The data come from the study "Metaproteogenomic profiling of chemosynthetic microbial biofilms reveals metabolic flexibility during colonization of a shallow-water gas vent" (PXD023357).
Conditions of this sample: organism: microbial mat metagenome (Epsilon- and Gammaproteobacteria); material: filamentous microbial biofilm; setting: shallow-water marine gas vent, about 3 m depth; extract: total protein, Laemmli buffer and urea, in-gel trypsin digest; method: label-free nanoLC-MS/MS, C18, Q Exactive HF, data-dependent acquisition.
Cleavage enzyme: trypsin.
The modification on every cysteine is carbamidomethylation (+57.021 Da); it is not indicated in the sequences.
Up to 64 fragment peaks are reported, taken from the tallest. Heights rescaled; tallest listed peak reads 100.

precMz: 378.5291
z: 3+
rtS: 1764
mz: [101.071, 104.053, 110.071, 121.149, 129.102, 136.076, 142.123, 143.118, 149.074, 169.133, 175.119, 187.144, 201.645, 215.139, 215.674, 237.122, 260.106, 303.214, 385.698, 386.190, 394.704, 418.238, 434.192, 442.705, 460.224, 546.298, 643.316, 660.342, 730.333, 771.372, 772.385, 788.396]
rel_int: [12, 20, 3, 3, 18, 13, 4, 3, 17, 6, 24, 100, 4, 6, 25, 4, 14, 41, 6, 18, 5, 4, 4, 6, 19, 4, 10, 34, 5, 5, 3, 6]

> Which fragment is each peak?
101.071 is imm. Q | 104.053 is imm. M | 175.119 is y1+ | 187.144 is a2+ | 215.139 is b2+ | 260.106 is internal MQ | 303.214 is y2+ | 385.698 is y6-H2O++ | 386.190 is y6-NH3++ | 394.704 is y6++ | 418.238 is y3+ | 460.224 is y7++ | 546.298 is y4+ | 643.316 is y5-NH3+ | 660.342 is y5+ | 771.372 is y6-NH3+ | 788.396 is y6+

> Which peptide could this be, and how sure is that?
{"TIMQNQDKR": "99%"}

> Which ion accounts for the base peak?
m/z 187.144 is due to a2+, that is, the first 2 residues (TI), charge 1+, minus CO.